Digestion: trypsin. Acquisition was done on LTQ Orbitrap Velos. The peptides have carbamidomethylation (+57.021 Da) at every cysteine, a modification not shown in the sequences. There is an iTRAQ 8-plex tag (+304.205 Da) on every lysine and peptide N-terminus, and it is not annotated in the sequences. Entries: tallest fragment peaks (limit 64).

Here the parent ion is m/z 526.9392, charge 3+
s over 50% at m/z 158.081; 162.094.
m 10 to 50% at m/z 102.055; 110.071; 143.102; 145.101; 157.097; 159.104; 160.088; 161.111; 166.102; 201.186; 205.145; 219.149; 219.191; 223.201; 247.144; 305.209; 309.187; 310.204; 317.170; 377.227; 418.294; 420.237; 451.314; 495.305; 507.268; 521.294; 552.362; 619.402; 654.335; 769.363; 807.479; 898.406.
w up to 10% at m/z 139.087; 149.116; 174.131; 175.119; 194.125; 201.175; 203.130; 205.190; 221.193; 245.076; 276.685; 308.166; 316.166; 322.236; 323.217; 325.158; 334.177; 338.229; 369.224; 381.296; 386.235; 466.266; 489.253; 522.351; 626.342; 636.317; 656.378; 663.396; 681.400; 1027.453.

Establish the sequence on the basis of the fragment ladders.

In neutral form, the 3+ precursor at m/z 526.9392 has a mass of 1577.796 Da.

y series, read from the C-terminus, beginning at water plus a proton (19.018):
y1 451.314: +432.296 = K(+304.21)
y2 552.362: +101.048 = T
y3 681.400: +129.038 = E
Delta (MH+ - last y): 897.40 = a gap of unknown composition

b-ion ladder, read starting at the N-terminus, from a single proton (1.007):
b1 420.237: +419.230 = D with the terminal +304.21
b2 507.268: +87.031 = S
b3 654.335: +147.067 = F
b4 769.363: +115.028 = D
b5 898.406: +129.043 = E
b6 1027.453: +129.047 = E
MH+ minus water minus the last b ion: 533.34 = a gap that fits K(+304.21) + T (order open)

Assigned peptide DSFDEETK, theoretical mass 1577.803 Da.

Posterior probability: 99%
Fragment assignments: 102.055 -> imm E | 276.685 -> y2^2 | 305.209 -> whole tag | 420.237 -> b1 | 451.314 -> y1 | 489.253 -> b2-H2O | 507.268 -> b2 | 552.362 -> y2 | 626.342 -> a3 | 654.335 -> b3 | 663.396 -> y3-H2O | 681.400 -> y3 | 769.363 -> b4 | 898.406 -> b5 | 1027.453 -> b6